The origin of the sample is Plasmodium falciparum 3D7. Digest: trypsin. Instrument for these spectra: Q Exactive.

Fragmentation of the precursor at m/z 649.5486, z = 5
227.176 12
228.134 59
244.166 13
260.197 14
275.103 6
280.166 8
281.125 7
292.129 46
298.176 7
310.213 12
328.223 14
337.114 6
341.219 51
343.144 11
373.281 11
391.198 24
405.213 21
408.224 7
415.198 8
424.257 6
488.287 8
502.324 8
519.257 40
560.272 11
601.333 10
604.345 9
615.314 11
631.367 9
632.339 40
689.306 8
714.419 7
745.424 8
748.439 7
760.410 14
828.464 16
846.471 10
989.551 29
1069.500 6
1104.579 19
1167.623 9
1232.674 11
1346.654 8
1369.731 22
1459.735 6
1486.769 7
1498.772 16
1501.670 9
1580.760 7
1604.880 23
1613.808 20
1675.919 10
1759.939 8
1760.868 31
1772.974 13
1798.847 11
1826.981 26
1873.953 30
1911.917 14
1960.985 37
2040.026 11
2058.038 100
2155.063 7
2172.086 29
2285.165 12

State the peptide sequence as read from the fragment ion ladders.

The precursor ion at m/z 649.5486 carries charge 5+, so its neutral mass is 3242.707 Da.

y ions in order from the C-terminus, measured from water plus a proton (19.018):
y2 260.197: +241.179 = possibly K + L/I (order not shown)
y3 373.281: +113.084 = L/I
y4 502.324: +129.043 = E
y5 631.367: +129.043 = E
y6 760.410: +129.043 = E
y8 989.551: +229.141 = possibly K + T (order not shown)
y9 1104.579: +115.028 = D
y10 1232.674: +128.095 = K
y11 1369.731: +137.057 = H
y12 1498.772: +129.041 = E
y13 1613.808: +115.036 = D
y14 1760.868: +147.060 = F
y15 1873.953: +113.085 = L/I
y16 1960.985: +87.032 = S
y17 2058.038: +97.053 = P
y18 2172.086: +114.048 = N
y19 2285.165: +113.079 = L/I
Step from the final y ion to the whole peptide (MH+): 958.55 = a stretch that the mass alone does not identify

b ladder (N-terminus first), start = proton (1.007):
b2 228.134: +227.127 = possibly A + R, or L/I + N, or Q + V (order not shown)
b3 391.198: +163.064 = Y
b4 519.257: +128.059 = Q
b5 632.339: +113.082 = L/I
b6 745.424: +113.085 = L/I
b7 846.471: +101.047 = T

From b 846.471, y 2285.165 and the neutral mass: 113.09 = L/I

From these steps alone: {227.127}YQLLTLLNPSLFDEHKD{229.141}EEEL{241.179}. Leu and Ile weigh the same, so both are written L.

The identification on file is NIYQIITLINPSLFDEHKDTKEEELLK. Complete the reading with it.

NI accounts for the 227.127 gap (calc. 227.127).
TK accounts for the 229.141 gap (calc. 229.143).
LK accounts for the 241.179 gap (calc. 241.179).
Total: 3242.707 Da calculated, 3242.707 Da from the precursor.

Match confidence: near certain
Fragment matches:
y17: 2058.04
b2: 228.13
internal LIN: 341.22
internal YQ: 292.13
b4: 519.26
b5: 632.34
y16: 1960.99
y14: 1760.87
y15: 1873.95
y18: 2172.09
y8: 989.55
b3: 391.20
y11: 1369.73
internal IYQ: 405.21
y13: 1613.81
y9: 1104.58
b7-H2O: 828.46
y12: 1498.77
y6: 760.41
y2: 260.20
internal IIT: 328.22
y19: 2285.17
internal IIT-H2O: 310.21
internal II: 227.18
y3: 373.28
y17-H2O: 2040.03
b5-NH3: 615.31
internal PSLFD: 560.27
y10: 1232.67
b7: 846.47
y5: 631.37
a5: 604.35
internal PSL-H2O: 280.17
b6: 745.42
y4: 502.32
internal PSL: 298.18
y18-NH3: 2155.06